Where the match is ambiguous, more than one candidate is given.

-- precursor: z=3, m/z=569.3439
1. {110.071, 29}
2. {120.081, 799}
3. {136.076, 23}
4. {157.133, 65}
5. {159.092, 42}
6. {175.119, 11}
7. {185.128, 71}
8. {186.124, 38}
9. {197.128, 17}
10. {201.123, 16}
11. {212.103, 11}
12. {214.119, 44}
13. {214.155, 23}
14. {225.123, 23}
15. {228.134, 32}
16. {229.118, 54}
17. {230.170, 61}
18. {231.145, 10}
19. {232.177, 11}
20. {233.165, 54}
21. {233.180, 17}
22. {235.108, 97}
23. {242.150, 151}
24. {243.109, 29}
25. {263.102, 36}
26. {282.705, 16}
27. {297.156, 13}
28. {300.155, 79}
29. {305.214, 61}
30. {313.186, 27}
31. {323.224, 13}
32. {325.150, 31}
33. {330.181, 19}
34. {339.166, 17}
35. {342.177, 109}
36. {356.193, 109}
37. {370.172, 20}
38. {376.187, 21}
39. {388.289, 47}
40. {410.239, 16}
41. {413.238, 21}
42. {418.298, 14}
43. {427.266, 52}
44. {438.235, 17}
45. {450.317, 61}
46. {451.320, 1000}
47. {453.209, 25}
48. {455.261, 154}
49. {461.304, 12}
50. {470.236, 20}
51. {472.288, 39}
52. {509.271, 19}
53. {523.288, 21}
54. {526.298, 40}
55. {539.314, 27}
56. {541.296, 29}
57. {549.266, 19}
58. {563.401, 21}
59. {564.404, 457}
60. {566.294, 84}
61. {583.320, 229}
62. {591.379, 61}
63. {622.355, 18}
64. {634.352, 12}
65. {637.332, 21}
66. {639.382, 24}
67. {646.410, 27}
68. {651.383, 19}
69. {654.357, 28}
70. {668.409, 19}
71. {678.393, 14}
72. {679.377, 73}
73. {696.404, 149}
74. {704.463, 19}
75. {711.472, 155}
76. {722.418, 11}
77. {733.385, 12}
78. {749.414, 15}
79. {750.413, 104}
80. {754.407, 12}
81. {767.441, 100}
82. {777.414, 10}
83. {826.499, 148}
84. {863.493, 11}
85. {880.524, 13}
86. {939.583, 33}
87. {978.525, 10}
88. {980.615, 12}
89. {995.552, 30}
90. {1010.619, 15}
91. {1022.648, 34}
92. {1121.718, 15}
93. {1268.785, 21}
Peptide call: LQNVQIALDFLK[+304.2071] [very strong]
PTMs: a TMTpro tag on K12
Error: -0.0 ppm
Intensity explained: 81%
Bond coverage: 10 of 11
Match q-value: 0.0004
Organism: Rattus norvegicus
Stretches of unproven order: L1-Q2
Fragment matches:
120.081 → immonium F
157.133 → internal IA-28
185.128 → internal IA
186.124 → internal NV-28
201.123 → internal LD-28
214.119 → internal NV
214.155 → a2
225.123 → b2-17
228.134 → internal VQ
229.118 → internal LD
235.108 → internal DF-28
242.150 → b2
243.109 → internal QN
263.102 → internal DF
282.705 → y2(2+)
300.155 → internal ALD
305.214 → cleaved tag
313.186 → internal QIA
339.166 → b3-17
342.177 → internal QNV
356.193 → b3
376.187 → internal LDF
413.238 → internal IALD
427.266 → a4
438.235 → b4-17
451.320 → y1
455.261 → b4
470.236 → internal QNVQ
564.404 → y2
566.294 → b5-17
583.320 → b5
668.409 → a6
678.393 → b6-18
679.377 → b6-17
696.404 → b6
711.472 → y3
750.413 → b7-17
767.441 → b7
826.499 → y4
863.493 → b8-17
880.524 → b8
939.583 → y5
978.525 → b9-17
995.552 → b9
1010.619 → y6

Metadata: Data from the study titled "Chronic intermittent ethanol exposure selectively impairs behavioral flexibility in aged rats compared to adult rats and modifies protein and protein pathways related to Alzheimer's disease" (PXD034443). The sample was obtained from Rattus norvegicus. Sample details: material: hippocampus; time: young adult (8 weeks old at start); tmt mix: ethanol gavage and water gavage rats; fraction: 8. Protease for the digest: trypsin. Spectra from Q Exactive HF.